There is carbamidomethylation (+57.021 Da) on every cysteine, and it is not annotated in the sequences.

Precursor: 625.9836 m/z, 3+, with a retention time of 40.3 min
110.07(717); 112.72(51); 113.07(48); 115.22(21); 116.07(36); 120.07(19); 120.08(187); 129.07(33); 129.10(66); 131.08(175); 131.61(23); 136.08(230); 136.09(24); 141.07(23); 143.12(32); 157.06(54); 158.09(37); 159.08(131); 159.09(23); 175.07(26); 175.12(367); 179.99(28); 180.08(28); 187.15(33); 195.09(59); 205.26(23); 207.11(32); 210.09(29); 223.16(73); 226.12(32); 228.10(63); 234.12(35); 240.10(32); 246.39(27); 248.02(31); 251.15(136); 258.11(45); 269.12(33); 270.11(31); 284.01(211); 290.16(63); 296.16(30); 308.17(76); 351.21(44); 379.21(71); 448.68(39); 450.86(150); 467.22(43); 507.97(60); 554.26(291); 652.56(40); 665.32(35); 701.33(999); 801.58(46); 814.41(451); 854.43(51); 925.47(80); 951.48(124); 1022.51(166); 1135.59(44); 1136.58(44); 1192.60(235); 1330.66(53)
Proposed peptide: ASSSTLHGLAHIFSYER, very strong, 99%
Error: +0.8 ppm | Protein match: Acid-sensing ion channel 1 (ASIC1, P78348) | Residues whose order the peaks leave open: A1-S2, S3-H7, Y15-E16
Matched peaks: immonium H = 110.07; immonium F = 120.08; a2 = 131.08; immonium Y = 136.08; b2-H2O = 141.07; int. SS-H2O = 157.06; y1-NH3 = 158.09; b2 = 159.08; int. SS = 175.07; y1 = 175.12; int. HG = 195.09; int. LH-CO = 223.16; b3-H2O = 228.10; int. LH = 251.15; y4-NH3++ = 269.12; int. LHG = 308.17; int. HGLA = 379.21; y3 = 467.22; y4 = 554.26; y5 = 701.33; y6 = 814.41; b9 = 854.43; b10 = 925.47; y7 = 951.48; y8 = 1022.51; y9 = 1135.59; y10 = 1192.60

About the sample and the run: Derived from Homo sapiens. Ion dissociation was performed by HCD.